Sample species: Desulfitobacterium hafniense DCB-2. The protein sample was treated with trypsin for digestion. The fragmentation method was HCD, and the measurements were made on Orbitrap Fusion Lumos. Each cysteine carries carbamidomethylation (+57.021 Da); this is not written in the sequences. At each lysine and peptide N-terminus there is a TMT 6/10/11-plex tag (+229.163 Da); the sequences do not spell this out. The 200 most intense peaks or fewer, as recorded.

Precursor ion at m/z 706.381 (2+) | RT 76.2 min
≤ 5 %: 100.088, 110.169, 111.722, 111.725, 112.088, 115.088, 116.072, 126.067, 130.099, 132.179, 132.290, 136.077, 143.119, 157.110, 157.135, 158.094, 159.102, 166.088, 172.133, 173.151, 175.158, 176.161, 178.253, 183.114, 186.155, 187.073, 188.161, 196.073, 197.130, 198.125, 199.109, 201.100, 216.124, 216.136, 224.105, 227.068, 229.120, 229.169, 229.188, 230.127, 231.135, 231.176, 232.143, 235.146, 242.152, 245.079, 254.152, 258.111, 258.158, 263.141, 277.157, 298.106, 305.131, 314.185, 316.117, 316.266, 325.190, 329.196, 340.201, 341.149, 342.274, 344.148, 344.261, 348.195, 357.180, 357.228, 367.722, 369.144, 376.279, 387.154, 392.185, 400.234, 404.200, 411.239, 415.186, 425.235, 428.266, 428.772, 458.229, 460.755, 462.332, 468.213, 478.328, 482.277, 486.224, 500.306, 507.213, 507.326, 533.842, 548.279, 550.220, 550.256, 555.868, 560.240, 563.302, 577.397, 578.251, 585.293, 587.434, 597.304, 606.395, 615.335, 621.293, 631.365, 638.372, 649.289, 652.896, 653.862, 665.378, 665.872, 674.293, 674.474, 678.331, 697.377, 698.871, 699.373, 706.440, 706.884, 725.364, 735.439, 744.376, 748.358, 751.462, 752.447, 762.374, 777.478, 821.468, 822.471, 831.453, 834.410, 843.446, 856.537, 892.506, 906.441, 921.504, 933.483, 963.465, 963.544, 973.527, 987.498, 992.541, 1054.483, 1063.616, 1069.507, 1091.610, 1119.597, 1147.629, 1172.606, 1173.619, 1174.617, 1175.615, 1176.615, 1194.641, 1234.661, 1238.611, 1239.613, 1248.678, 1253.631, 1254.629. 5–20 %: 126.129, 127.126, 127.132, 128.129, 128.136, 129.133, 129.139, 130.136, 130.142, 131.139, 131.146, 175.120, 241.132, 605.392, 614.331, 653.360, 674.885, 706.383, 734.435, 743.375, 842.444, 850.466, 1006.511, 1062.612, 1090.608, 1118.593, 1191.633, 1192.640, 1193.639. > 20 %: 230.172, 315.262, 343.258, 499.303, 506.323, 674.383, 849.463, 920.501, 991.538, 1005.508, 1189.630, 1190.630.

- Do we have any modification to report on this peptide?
  Yes, the peptide is modified: oxidation on M9.

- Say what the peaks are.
  y1 = 175.120; y5 = 563.302; y6 = 678.331; y8 = 906.441; y9 = 1069.507; b1 = 343.258; b2 = 506.323; b3 = 605.392; b4 = 734.435; b5 = 849.463; b6 = 920.501; b7 = 991.538; b8 = 1090.608; y1-H2O = 157.110; y1-NH3 = 158.094; y2-CH4SO = 258.158; y2-NH3 = 305.131; y3-CH4SO = 357.228; y3-NH3 = 404.200; y4-CH4SO = 428.266; y5-CH4SO = 499.303; y6-CH4SO = 614.331; y7-CH4SO = 743.375; y8-CH4SO = 842.444; y9-CH4SO = 1005.508; b5-H2O = 831.453; b7-H2O = 973.527; a1 = 315.262; a2 = 478.328; a3 = 577.397; a4 = 706.440; a5 = 821.468; a6 = 892.506; a7 = 963.544; a8 = 1062.612; parent-CH4SO++ = 674.383; parent-H2O++ = 697.377; parent++ = 706.383; internal AAV = 242.152; internal DAA = 258.111; internal EDA-H2O = 298.106; internal EDA = 316.117; internal VED = 344.148; internal DAAV = 357.180; internal EDAA = 387.154; internal YVE = 392.185; internal VEDA = 415.186; internal YVED = 507.213; immonium R-NH3 = 112.088; immonium Y = 136.077; intact tag = 230.172; tag reporter = 126.129; tag reporter = 127.126; tag reporter = 127.132; tag reporter = 128.129; tag reporter = 128.136; tag reporter = 129.133; tag reporter = 129.139; tag reporter = 130.136; tag reporter = 130.142; tag reporter = 131.139; tag reporter = 131.146; intact tag M+1 = 231.176; a1 M+1 = 316.266; b1 M+1 = 344.261; y5-CH4SO M+1 = 500.306; b2 M+1 = 507.326; b3 M+1 = 606.395; y6-CH4SO M+1 = 615.335; parent-CH4SO++ M+1 = 674.885; parent++ M+1 = 706.884; b4 M+1 = 735.439; y7-CH4SO M+1 = 744.376; a5 M+1 = 822.471; y8-CH4SO M+1 = 843.446; b5 M+1 = 850.466; b6 M+1 = 921.504; b7 M+1 = 992.541; y9-CH4SO M+1 = 1006.511; a8 M+1 = 1063.616; b8 M+1 = 1091.610

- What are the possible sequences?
  #1 IYVEDAAVM[Oxidation]R 99%

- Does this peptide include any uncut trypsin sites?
  No, none.